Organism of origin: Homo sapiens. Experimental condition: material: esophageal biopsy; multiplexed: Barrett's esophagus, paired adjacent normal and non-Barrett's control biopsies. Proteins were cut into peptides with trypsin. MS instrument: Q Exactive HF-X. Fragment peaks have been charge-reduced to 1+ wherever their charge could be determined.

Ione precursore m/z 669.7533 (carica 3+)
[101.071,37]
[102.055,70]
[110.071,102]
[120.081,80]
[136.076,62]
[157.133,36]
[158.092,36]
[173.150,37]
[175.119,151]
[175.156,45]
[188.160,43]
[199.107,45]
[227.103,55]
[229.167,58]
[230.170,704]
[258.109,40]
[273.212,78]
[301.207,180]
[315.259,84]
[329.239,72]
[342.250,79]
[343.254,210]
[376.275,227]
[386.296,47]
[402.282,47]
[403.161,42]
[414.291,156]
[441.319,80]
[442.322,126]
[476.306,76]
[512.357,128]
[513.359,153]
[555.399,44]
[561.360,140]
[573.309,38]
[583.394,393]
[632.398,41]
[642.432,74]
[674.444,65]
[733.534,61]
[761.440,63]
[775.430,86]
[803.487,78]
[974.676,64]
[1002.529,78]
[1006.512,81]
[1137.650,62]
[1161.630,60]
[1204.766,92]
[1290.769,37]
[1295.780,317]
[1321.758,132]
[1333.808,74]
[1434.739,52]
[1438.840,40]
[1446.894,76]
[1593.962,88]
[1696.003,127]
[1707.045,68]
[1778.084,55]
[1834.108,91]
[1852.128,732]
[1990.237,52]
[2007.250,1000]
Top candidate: [+229.1629]-ALFLETEQLK[+229.1629]K[+229.1629], probability 99%
Modifications: a TMT 6/10/11-plex tag on the N-terminus, a TMT 6/10/11-plex tag on K10 and a TMT 6/10/11-plex tag on K11; Calculated mass: 2006.2384 Da; Precursor error: -0.2 ppm; Matched intensity: 44%; Cleavages seen: 9 of 10; Taxon: Homo sapiens; Measured neutral mass: 2006.238 Da; Residues whose order the peaks leave open: T6-E7
Assigned peaks: {"imm Q": 101.071, "imm E": 102.055, "imm F": 120.081, "intact tag": 230.170, "a1": 273.212, "b1": 301.207, "y1": 376.275, "a2": 386.296, "b2": 414.291, "b3": 561.360, "b4": 674.444, "y2": 733.534, "b5": 803.487, "y4": 974.676, "b8": 1161.630, "y6": 1204.766, "y7": 1333.808, "y8": 1446.894, "y9": 1593.962, "y10": 1707.045, "precursor": 2007.250}